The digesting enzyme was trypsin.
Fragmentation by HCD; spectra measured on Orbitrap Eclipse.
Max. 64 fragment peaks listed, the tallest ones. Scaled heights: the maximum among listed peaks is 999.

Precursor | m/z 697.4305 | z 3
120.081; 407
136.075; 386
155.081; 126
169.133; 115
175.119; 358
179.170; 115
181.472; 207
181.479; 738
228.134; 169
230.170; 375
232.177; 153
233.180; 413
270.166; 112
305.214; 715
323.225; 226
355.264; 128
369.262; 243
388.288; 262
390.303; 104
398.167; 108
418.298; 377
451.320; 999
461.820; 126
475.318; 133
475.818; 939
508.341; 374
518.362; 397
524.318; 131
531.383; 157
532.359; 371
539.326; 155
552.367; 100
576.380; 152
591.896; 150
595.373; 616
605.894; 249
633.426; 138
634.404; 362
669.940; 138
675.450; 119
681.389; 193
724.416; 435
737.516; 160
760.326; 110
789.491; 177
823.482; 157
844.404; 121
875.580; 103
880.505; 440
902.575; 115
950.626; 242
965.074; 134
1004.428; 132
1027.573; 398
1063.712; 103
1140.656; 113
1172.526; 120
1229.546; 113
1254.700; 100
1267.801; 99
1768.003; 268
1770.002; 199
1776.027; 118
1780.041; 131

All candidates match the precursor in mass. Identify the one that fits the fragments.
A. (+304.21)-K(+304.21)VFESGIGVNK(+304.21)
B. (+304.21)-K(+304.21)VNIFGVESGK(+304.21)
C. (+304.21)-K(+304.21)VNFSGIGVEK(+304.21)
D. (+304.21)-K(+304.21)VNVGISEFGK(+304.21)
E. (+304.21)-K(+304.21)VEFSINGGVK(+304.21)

B, namely (+304.21)-K(+304.21)VNIFGVESGK(+304.21). b and y ions matched in the spectrum: 4 for A, 18 for B, 7 for C, 8 for D and 4 for E.

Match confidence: 0.99
Interpreted peaks:
y1: 451.320
b3 2+: 475.818
tag ion: 305.214
y3: 595.373
y6: 880.505
y4: 724.416
imm F: 120.081
y7: 1027.573
y2: 508.341
b4 2+: 532.359
b6 2+: 634.404
b5 2+: 605.894
b1 2+: 369.262
b3: 950.626
internal NI: 228.134
b1: 737.516
y5: 823.482
y8: 1140.656
b4: 1063.712
y9: 1254.700
b6: 1267.801